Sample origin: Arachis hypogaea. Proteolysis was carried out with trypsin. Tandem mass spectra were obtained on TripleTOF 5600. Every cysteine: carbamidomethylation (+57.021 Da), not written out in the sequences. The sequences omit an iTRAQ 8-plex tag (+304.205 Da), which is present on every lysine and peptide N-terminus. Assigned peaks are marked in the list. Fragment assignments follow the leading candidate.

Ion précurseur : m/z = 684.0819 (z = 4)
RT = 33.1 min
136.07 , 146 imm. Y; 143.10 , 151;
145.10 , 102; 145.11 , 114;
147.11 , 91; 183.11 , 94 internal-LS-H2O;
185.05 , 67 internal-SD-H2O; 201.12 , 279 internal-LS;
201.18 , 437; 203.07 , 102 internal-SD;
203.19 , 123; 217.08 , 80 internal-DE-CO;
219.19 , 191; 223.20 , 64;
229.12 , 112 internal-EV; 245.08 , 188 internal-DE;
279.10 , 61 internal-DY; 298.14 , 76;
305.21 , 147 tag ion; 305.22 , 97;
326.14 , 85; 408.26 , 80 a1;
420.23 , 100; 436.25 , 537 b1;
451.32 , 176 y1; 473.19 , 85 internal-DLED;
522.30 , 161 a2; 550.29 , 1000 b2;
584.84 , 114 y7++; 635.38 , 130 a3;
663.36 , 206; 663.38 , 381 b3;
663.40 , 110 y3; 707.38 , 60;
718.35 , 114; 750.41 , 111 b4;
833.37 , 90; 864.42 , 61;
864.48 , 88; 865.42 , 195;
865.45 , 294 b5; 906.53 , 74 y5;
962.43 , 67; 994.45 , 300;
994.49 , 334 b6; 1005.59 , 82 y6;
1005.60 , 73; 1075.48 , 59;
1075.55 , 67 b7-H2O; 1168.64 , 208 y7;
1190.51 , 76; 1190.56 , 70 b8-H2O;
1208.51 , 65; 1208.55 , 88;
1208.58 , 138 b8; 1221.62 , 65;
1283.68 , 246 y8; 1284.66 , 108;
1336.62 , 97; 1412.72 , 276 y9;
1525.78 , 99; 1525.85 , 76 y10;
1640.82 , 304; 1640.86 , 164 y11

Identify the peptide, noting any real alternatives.
MNLSDEVDLEDYVSRPDK (very strong, 99%)

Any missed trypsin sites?
It has none.

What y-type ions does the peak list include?
y1, y3, y5, y6, y7, y8, y9, y10 and y11.